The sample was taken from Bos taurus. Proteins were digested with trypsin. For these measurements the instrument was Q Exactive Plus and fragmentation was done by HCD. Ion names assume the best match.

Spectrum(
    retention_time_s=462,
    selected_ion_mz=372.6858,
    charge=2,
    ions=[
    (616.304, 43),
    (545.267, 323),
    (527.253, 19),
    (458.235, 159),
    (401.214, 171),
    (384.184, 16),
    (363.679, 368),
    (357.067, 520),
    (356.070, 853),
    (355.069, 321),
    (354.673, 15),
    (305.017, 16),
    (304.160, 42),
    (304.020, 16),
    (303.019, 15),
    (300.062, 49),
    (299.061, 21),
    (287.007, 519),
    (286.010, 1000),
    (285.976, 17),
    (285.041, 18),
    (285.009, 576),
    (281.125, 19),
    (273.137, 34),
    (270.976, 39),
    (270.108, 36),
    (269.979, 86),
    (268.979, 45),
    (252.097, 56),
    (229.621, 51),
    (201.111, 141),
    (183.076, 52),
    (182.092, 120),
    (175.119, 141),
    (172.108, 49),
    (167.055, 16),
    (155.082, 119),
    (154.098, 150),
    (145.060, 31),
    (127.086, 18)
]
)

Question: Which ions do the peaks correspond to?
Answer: y1 175.12 | y2 304.16 | y3 401.21 | y4 458.24 | y4++ 229.62 | y5 545.27 | y5++ 273.14 | y6 616.30 | y3-NH3 384.18 | y5-H2O 527.25 | b2-H2O 182.09 | b2-NH3 183.08 | b3-NH3 270.11 | a2 172.11 | p-H2O++ 363.68

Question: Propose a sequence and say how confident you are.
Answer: QASGPER [firm]

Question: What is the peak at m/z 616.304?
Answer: At m/z 616.304: y6, corresponding to the last 6 residues (ASGPER), charge 1+.

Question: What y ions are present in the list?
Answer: y1, y2, y3, y4, y5 and y6.